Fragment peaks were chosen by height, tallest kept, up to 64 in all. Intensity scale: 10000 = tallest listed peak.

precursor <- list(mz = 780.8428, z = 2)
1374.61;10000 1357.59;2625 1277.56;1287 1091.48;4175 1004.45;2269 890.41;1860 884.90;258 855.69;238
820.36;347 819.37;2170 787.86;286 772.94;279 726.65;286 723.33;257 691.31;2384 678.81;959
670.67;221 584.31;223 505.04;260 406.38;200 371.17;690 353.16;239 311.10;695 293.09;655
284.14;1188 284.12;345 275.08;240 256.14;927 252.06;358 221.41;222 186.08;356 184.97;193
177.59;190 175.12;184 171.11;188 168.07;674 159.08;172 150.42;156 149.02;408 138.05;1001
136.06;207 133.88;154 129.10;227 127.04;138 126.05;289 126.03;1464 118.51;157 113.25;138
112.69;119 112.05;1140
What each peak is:
159.08	a2
175.12	y1
256.14	internal PW-28
284.12	b3
284.14	internal PW
353.16	internal PWS-18
371.17	internal PWS
678.81	y13-18^2
691.31	y7
723.33	y14^2
819.37	y8
820.36	y8+i
890.41	y9
1004.45	y10
1091.48	y11
1277.56	y12
1357.59	y13-17
1374.61	y13
Sequence: DAPWSNAQGGNNSSR
Probability: 0.99
Molecular formula: C62H93N23O25
Monoisotopic mass: 1559.6713 Da
Mass error: -0.2 ppm
Explained intensity: 73%
Bond coverage: 9 of 14
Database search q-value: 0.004
Species: Exaiptasia diaphana
Precursor neutral mass: 1559.671 Da

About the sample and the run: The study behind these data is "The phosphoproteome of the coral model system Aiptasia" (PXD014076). Sample source (organism): Exaiptasia diaphana. Recorded for this sample: material: whole anemones; extract: TiO2 phosphopeptide enrichment after high pH fractionation. Proteins were cut into peptides with trypsin. Note that fragments of known charge are reported as if singly charged.